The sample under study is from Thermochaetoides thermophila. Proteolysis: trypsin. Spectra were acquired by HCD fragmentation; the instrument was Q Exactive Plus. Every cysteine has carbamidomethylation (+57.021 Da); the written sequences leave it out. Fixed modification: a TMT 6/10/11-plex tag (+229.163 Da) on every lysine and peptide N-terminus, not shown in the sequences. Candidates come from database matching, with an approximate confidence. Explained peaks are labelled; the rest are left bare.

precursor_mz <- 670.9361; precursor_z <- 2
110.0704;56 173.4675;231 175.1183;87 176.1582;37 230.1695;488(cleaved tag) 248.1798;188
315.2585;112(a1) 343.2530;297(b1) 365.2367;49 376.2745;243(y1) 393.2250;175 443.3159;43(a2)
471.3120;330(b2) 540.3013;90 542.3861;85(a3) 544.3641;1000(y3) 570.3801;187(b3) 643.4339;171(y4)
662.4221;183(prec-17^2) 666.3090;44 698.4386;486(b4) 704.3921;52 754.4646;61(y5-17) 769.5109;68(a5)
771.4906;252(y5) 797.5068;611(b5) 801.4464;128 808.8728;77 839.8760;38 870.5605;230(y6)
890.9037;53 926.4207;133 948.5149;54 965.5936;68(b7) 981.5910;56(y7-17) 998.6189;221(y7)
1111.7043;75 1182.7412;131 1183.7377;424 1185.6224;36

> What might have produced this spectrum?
{"LQVQVPAK": "confident, 99%"}